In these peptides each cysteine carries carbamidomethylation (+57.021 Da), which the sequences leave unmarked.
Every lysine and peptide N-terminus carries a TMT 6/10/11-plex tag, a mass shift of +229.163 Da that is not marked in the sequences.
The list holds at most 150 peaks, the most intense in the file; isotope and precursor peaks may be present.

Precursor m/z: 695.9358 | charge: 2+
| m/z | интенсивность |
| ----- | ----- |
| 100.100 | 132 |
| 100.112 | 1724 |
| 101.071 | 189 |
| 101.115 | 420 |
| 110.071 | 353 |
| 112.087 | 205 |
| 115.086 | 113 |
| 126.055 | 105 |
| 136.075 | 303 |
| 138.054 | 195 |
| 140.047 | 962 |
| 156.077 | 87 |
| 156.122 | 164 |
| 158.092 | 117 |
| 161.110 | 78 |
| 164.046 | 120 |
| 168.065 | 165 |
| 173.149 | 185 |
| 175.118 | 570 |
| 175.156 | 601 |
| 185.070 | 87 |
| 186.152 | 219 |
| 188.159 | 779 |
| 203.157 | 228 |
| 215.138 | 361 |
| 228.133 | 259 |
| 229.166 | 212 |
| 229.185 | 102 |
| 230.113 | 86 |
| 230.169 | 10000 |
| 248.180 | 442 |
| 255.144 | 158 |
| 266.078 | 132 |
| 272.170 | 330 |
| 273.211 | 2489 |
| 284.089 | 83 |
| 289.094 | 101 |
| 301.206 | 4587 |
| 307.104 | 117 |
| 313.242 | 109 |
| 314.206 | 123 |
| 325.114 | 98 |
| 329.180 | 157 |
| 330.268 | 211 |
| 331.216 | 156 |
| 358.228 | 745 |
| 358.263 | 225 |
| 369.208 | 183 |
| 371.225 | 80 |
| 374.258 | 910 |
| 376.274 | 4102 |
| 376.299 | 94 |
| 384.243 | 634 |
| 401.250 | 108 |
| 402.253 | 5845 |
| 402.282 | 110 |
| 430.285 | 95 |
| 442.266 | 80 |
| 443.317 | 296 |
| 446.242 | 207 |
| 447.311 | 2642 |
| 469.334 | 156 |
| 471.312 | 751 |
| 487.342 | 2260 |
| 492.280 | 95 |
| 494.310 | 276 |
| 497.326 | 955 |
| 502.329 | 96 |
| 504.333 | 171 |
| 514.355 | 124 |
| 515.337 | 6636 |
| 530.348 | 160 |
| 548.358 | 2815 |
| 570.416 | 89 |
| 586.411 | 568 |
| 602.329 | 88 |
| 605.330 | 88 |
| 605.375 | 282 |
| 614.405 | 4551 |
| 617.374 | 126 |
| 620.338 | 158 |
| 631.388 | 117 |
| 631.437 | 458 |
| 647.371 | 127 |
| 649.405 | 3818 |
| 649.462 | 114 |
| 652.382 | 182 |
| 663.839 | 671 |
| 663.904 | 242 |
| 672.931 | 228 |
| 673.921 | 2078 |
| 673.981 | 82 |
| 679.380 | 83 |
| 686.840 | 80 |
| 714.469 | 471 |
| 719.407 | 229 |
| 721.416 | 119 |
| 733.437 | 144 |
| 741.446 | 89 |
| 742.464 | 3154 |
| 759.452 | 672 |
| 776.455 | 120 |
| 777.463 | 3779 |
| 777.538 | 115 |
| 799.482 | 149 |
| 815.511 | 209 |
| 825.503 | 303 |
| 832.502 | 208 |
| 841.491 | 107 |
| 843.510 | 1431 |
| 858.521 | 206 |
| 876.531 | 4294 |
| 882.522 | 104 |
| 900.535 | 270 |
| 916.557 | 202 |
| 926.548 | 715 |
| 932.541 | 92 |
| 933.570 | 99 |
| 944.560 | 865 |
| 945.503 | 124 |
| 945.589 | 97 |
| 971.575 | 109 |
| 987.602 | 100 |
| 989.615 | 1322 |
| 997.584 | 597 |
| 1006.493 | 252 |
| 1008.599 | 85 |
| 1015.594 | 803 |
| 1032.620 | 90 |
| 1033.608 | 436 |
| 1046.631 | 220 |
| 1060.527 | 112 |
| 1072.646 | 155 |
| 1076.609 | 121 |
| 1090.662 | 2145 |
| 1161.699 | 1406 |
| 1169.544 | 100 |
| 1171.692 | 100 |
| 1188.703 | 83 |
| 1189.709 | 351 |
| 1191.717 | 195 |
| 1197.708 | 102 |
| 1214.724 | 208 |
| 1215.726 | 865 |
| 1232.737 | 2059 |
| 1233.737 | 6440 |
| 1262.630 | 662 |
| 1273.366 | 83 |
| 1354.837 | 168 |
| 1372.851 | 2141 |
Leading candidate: ATIVQTTAK
ID confidence: confident, 99%
Other possibilities: nothing close
Modifications: only the fixed ones | Bond coverage: 8 of 8 | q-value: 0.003 | Protein: Uncharacterized protein (NEMVEDRAFT_v1g246058, A7SLN3) | Location: 19-27
Assigned peaks: imm Q at 101.071, int TI at 215.138, int VQ at 228.133, int QT at 230.113, intact tag at 230.169, a1 at 273.211, b1 at 301.206, int TIV at 314.206, int VQT at 329.180, y1-H2O at 358.263, a2 at 374.258, y1 at 376.274, b2-H2O at 384.243, b2 at 402.253, y2-NH3 at 430.285, int TIVQ at 442.266, y2 at 447.311, a3 at 487.342, b3-H2O at 497.326, b3 at 515.337, y3-H2O at 530.348, y3 at 548.358, a4 at 586.411, b4 at 614.405, y4 at 649.405, a5 at 714.469, b5 at 742.464, y5-H2O at 759.452, y5 at 777.463, a6 at 815.511, b6-H2O at 825.503, b6 at 843.510, y6-H2O at 858.521, y6 at 876.531, a7 at 916.557, b7-H2O at 926.548, b7 at 944.560, a8 at 987.602, y7 at 989.615, b8-H2O at 997.584, b8 at 1015.594, y8-H2O at 1072.646, y8 at 1090.662

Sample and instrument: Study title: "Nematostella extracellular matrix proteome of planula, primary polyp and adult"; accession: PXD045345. Material from Nematostella vectensis was analysed. The sample: material: decellularized mesoglea (extracellular matrix). The protein sample was treated with trypsin for digestion. Acquisition instrument: Q Exactive.